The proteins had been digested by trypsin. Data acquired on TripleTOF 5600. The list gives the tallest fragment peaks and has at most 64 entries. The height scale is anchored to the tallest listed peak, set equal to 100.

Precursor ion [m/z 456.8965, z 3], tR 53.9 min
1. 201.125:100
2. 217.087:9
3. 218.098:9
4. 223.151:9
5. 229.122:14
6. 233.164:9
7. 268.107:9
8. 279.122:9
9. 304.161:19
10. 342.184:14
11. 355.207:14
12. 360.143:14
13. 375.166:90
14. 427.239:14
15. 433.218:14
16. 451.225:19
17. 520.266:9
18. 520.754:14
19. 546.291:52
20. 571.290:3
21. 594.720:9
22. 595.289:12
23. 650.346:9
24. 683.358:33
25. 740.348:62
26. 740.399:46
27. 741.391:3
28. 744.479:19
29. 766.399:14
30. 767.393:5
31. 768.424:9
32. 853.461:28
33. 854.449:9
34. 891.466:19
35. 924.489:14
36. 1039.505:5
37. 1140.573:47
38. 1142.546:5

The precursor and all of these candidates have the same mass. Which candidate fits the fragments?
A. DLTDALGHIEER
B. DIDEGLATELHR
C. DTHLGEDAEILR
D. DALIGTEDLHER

It's A: DLTDALGHIEER. A count of matched b and y ions gives 10 for A, 2 for B, 0 for C and 1 for D.

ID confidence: very high
Interpreted peaks: 304.161 y2 +ER, 546.291 y4 +IE, 683.358 y5 +H, 342.184 y5++, 853.461 y7 +LG, 427.239 y7++, 924.489 y8 +A, 1039.505 y9 +D, 520.266 y9++, 1140.573 y10 +T, 229.122 b2 +DL, 201.125 a2, 451.225 parent-NH3+++